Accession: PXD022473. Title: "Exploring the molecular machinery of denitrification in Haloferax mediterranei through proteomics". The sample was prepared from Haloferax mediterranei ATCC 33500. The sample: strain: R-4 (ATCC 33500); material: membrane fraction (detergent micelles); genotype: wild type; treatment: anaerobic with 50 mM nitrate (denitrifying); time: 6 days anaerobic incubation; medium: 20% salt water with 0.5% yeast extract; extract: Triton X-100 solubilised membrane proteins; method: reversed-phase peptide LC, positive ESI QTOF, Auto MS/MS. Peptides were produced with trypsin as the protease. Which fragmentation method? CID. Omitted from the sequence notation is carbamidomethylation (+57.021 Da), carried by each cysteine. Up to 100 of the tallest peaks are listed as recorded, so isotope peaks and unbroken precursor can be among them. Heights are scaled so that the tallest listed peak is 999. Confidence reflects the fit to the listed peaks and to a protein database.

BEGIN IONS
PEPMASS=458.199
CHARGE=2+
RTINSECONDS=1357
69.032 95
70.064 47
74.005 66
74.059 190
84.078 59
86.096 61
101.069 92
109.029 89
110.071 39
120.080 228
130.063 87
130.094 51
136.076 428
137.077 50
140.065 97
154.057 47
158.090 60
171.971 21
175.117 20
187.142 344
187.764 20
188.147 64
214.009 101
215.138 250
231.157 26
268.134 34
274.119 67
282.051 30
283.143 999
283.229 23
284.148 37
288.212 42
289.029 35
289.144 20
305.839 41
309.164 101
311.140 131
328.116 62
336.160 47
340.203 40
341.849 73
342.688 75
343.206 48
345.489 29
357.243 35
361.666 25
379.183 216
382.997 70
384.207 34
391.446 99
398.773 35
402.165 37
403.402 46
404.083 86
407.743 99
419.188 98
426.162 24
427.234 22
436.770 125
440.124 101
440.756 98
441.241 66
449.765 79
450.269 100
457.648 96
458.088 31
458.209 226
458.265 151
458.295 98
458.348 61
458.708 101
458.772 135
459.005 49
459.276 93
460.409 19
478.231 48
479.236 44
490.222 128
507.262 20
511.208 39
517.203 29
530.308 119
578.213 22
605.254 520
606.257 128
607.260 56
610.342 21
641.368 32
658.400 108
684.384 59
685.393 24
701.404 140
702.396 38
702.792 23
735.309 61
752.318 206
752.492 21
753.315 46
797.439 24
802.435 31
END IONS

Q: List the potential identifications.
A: YFDAEDR
ID confidence: 99%

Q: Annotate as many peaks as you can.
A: y(1) at 175.12, y(3) at 419.19, y(4) at 490.22, y(5) at 605.25, y(6) at 752.32, b(2) at 311.14, b(3) at 426.16, y(1)-17 at 158.09, y(3)-17 at 402.17, y(6)-17 at 735.31, a(2) at 283.14, imm(F) at 120.08, imm(Y) at 136.08, a(2) M+1 at 284.15, y(5) M+1 at 606.26, y(5) M+2 at 607.26, y(6) M+1 at 753.32

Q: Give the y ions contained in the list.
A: y1, y3, y4, y5 and y6.